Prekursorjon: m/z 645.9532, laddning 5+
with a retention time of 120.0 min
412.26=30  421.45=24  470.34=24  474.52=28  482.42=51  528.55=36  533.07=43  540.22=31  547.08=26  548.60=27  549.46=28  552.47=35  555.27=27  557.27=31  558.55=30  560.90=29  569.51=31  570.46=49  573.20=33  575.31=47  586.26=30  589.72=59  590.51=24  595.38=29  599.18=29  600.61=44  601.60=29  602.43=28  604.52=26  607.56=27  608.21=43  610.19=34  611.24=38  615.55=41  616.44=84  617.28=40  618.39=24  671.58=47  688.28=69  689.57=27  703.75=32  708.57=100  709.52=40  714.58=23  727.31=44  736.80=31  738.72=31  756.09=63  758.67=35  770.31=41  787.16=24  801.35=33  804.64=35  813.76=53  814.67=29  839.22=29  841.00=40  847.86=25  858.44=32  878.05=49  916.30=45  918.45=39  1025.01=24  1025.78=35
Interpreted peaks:
- y(3), 412.26
- b(4), 482.42
- b(9)++, 533.07
- y(4), 575.31
- b(5), 595.38
- y(5), 688.28
- b(6), 708.57
- b(6) M+1, 709.52
- b(13)++, 756.09
- y(13)++, 801.35
- b(14)++, 813.76
- y(14)++, 858.44
- b(15)++ or y(22)+++, 878.05
- y(15)++, 916.30
- y(7), 918.45
- y(17)++, 1025.01
Proposed sequence: RLPDLIKEVLSMDDEIQKLATELYHQK, 99%
Modified residues: none
Molecular formula: C143H237N37O45S
Calculated mass: 3224.7115 Da
Mass error: +5.6 ppm
Intensity explained: 32%
Cleavages seen: 12 of 26
From protein: Glutamine--fructose-6-phosphate aminotransferase [isomerizing] 1 (GFPT1, Q06210)
Protein's organism: Homo sapiens
Residues whose order the peaks leave open: R1-D4, K7-V9, S11-M12, E15-A20, T21-E22, H25-K27

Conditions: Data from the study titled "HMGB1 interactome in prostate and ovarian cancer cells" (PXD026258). Biological source: Homo sapiens. Sample details: material: cancer cells. Protease for the digest: trypsin. The fragmentation method was CID, and the measurements were made on LTQ Orbitrap Velos. The fragment scans are low resolution (about ±0.5 m/z).